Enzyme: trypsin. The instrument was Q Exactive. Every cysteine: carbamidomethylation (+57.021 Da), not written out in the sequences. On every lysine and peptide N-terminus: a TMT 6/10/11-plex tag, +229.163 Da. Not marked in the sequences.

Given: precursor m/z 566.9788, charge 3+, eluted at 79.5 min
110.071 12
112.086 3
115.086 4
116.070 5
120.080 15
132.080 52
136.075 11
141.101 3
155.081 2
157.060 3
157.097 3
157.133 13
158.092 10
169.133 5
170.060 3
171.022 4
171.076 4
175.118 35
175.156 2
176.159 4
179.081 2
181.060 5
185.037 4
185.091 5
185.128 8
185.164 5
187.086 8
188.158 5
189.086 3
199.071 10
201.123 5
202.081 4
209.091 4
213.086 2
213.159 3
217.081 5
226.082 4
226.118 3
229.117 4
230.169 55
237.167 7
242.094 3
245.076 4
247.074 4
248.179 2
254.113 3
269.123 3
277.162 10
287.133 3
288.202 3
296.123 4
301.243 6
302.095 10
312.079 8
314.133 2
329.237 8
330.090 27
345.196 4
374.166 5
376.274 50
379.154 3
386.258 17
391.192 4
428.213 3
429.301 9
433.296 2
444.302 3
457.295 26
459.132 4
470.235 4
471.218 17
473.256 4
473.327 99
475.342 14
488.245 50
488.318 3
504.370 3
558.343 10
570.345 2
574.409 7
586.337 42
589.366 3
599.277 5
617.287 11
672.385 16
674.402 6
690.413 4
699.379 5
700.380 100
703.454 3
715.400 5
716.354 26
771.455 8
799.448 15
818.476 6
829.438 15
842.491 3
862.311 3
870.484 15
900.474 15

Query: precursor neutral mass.
Neutral mass: 1697.915 Da; formula: (m/z − 1.00728) × 3.

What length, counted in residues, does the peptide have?
Residues: 14.

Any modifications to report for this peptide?
No, none to report.

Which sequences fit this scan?
VGAENVAIVEPSER (very strong, 99%)

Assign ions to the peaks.
m/z 112.086: immonium R-NH3
m/z 158.092: y1-NH3
m/z 175.118: y1
m/z 230.169: tag ion
m/z 287.133: y2-NH3
m/z 296.123: EPS-H2O internal
m/z 301.243: a1
m/z 314.133: EPS internal
m/z 329.237: b1
m/z 374.166: y3-NH3
m/z 386.258: b2
m/z 391.192: y3
m/z 429.301: a3
m/z 457.295: b3
m/z 470.235: y4-H2O
m/z 471.218: y4-NH3
m/z 488.245: y4
m/z 558.343: a4
m/z 586.337: b4
m/z 599.277: y5-H2O
m/z 617.287: y5
m/z 672.385: a5
m/z 700.380: b5
m/z 716.354: y6
m/z 771.455: a6
m/z 799.448: b6
m/z 829.438: y7
m/z 842.491: a7
m/z 870.484: b7
m/z 900.474: y8